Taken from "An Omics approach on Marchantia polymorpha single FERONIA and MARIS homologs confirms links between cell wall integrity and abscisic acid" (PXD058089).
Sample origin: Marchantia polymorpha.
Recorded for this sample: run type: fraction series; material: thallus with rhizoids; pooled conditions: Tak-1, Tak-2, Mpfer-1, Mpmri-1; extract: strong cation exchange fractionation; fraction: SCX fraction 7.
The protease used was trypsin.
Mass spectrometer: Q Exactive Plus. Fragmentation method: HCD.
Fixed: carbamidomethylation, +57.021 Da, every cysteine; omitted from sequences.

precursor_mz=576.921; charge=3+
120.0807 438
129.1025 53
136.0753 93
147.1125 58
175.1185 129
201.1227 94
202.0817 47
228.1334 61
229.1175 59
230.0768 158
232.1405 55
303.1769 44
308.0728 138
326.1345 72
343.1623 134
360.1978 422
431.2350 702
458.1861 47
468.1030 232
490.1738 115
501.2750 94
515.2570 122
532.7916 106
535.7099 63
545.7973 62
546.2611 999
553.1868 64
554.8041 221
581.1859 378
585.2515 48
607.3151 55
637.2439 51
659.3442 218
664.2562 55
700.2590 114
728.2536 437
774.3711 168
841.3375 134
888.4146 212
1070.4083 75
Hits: {"M(ox)CCLFINDLDAGAGR": "99%"}
Mods: oxidation on M1 | Elemental formula: C70H113N21O24S3 | Calculated mass: 1727.7429 Da | Share of listed intensity explained: 81% | Bond coverage: 13 of 14 | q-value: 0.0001
Matched peaks: 175.1185 y1 | 232.1405 y2 | 303.1769 y3 | 360.1978 y4 | 431.2350 y5 | 546.2611 y6 | 659.3442 y7 | 774.3711 y8 | 888.4146 y9 | 308.0728 b2 | 468.1030 b3 | 581.1859 b4 | 728.2536 b5 | 841.3375 b6 | 1070.4083 b8 | 664.2562 b5-CH4SO | 700.2590 a5 | 201.1227 int. DL-CO | 202.0817 int. ND-CO | 228.1334 int. IN | 229.1175 int. DL | 230.0768 int. ND | 343.1623 int. IND | 458.1861 int. NDLD | 120.0807 imm F